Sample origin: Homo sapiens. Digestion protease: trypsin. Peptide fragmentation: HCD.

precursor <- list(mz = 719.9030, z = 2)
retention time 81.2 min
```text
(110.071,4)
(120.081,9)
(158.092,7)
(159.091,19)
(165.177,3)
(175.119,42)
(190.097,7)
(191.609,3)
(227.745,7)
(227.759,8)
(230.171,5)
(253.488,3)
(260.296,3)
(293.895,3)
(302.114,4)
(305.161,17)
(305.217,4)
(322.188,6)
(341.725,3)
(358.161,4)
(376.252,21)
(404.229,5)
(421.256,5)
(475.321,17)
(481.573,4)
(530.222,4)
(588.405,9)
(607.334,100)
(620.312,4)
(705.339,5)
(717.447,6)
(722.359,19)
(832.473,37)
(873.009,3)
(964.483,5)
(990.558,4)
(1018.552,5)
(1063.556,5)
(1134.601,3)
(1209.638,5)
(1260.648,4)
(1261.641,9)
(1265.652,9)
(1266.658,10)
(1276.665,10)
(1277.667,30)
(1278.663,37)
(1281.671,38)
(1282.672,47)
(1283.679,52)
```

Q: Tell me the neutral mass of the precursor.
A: 1437.791 Da; that is (m/z − 1.00728) times 2.

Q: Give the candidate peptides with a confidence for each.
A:
#1 (+304.21)-AVIEDWVFR - 0.99

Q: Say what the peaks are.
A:
120.081	imm F
158.092	y1-NH3
159.091	imm W
175.119	y1
302.114	int(DW)
305.161	y2-NH3
305.217	cleaved tag
322.188	y2
358.161	int(IED)
376.252	b1
404.229	y3-NH3
421.256	y3
475.321	b2
530.222	int(EDWV)
588.405	b3
607.334	y4
705.339	y5-NH3
717.447	b4
722.359	y5
832.473	b5
964.483	y7
990.558	a6
1018.552	b6
1063.556	y8

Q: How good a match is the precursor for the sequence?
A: m/z calculated: 719.9043. Resulting error: -1.8 ppm.

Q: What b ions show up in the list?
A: b1, b2, b3, b4, b5 and b6.